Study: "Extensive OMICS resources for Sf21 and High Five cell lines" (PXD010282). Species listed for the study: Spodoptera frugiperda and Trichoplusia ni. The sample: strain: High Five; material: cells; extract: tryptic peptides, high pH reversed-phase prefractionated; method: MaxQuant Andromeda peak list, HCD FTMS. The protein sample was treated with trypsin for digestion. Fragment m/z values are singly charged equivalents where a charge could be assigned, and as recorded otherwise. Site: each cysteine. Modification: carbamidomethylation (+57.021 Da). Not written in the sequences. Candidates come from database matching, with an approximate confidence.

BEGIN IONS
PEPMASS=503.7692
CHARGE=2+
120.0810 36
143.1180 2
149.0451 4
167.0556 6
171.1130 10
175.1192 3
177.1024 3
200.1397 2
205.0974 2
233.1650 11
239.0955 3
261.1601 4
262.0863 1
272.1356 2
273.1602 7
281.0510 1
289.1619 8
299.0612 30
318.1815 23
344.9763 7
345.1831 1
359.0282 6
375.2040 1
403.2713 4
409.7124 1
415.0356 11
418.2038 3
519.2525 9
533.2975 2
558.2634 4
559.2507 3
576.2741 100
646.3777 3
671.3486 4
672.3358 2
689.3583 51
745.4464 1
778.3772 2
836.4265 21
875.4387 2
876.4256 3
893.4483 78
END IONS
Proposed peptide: IGFLGTENR - 0.99
PTMs: none; Calculated mass: 1005.5243 Da; Backbone bonds with an ion: 8 of 8; Order taken from the database: none
Labelled peaks: imm F 120.0810, a2 143.1180, b2 171.1130, y1 175.1192, internal GF-CO 177.1024, internal GF 205.0974, internal FL-CO 233.1650, internal FL 261.1601, y2-NH3 272.1356, y2 289.1619, b3 318.1815, y6++ 345.1831, internal GFLG 375.2040, y7-H2O++ 409.7124, y3 418.2038, y4 519.2525, y5-H2O 558.2634, y5-NH3 559.2507, y5 576.2741, y6-H2O 671.3486, y6-NH3 672.3358, y6 689.3583, y7 836.4265, y8-H2O 875.4387, y8-NH3 876.4256, y8 893.4483